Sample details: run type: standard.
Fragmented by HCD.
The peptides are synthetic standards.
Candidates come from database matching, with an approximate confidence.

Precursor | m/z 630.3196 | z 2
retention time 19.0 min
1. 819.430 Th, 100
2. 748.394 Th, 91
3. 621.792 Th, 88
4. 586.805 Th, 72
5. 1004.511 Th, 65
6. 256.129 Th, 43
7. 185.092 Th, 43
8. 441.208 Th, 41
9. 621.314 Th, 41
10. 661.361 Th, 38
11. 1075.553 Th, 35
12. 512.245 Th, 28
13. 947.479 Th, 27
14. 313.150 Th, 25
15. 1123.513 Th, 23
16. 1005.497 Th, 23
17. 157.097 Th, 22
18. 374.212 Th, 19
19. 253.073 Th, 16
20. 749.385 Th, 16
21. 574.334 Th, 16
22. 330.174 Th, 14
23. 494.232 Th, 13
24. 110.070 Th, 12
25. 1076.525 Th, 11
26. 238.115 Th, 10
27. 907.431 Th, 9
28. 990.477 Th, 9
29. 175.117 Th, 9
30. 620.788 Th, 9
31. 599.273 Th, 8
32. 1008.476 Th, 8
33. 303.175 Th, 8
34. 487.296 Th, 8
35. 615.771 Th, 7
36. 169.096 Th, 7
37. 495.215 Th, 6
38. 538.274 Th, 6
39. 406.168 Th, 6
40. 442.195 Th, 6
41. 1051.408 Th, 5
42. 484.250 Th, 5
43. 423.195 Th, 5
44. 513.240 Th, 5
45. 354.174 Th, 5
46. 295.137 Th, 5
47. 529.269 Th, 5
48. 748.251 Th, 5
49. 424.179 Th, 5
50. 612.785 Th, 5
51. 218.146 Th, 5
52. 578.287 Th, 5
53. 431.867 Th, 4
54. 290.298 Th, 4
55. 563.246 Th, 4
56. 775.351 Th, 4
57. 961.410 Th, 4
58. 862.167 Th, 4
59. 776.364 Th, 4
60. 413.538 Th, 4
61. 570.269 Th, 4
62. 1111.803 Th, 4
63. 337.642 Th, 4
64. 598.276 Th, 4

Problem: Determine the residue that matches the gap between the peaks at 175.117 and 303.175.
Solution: The match is glutamine (Q): gap 128.058, residue mass 128.059.

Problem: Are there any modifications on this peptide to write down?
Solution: No, there is none to report.

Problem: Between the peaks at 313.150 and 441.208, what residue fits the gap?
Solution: A difference of 128.058 is observed; it matches glutamine (Q), residue mass 128.059.

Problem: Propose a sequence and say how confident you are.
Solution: SPAGQASSSLAQR (0.99)

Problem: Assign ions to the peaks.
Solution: {"y1": 175.117, "y2": 303.175, "y3": 374.212, "y4": 487.296, "y5": 574.334, "y6": 661.361, "y7": 748.394, "y8": 819.430, "y9": 947.479, "y10": 1004.511, "y11": 1075.553, "y11^2+": 538.274, "y12^2+": 586.805, "b2": 185.092, "b3": 256.129, "b4": 313.150, "b5": 441.208, "b6": 512.245, "b7": 599.273, "y11-18^2+": 529.269, "y12-17^2+": 578.287, "b3-18": 238.115, "b4-18": 295.137, "b5-18": 423.195, "b5-17": 424.179, "b6-18": 494.232, "b6-17": 495.215, "a2": 157.097, "a6": 484.250, "prec-18^2+": 621.314, "internal PA": 169.096, "internal PAGQ": 354.174}

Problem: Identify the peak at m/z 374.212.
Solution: Peak m/z 374.212 -> y3: the last 3 residues (AQR), charge 1+.

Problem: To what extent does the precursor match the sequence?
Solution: Error -1.5 ppm vs. calculated m/z 630.3206.

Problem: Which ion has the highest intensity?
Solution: The peak at m/z 819.430 comes from y8, that is, the last 8 residues (ASSSLAQR), charge 1+.

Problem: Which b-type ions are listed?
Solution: b2, b3, b4, b5, b6 and b7.